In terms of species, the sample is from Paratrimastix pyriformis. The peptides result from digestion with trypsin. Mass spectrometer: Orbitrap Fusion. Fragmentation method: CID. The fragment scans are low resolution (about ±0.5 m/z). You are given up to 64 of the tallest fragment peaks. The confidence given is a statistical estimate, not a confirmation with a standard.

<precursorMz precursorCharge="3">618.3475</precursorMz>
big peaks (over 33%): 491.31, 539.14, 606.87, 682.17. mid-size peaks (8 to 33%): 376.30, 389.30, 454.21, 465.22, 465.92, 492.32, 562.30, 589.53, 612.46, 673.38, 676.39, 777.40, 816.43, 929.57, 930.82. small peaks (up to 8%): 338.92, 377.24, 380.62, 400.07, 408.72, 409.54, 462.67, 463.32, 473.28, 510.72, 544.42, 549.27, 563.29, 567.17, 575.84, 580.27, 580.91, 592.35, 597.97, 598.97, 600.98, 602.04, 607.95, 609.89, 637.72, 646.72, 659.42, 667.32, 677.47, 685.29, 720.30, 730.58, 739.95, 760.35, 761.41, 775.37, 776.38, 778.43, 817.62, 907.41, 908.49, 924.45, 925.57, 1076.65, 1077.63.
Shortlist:
  (tmt)-PGTISMIFTNADK(tmt), probability 0.99
Formula: C77[13C]8H139N17[15N]2O24S | Precursor error: +2.0 ppm | Bond coverage: 7 of 12 | From protein: Narbonolide/10-deoxymethynolide synthase PikA1 (PAPYR_8948, A0ABQ8U9J5) | Species: Paratrimastix pyriformis | Residues whose order the peaks leave open: P1-M6
Identified fragments:
ion	m/z
y1	376.30
y1+i	377.24
y5^2	389.30
b6^2	408.72
y6-NH3^2 or y6-H2O^2	454.21
y6^2	462.67
b7^2	465.22
y2-H2O	473.28
y2	491.31
y2+i	492.32
b8^2	539.14
y3-H2O	544.42
y3	562.30
y3+i	563.29
b9^2	589.53
parent-H2O^3	612.46
y4	676.39
y4+i	677.47
b11^2	682.17
y5-NH3	760.35
y5-NH3+i	761.41
y5	777.40
y5+i	778.43
b6	816.43
b6+i	817.62
y6	924.45
b7	929.57
b8	1076.65
b8+i	1077.63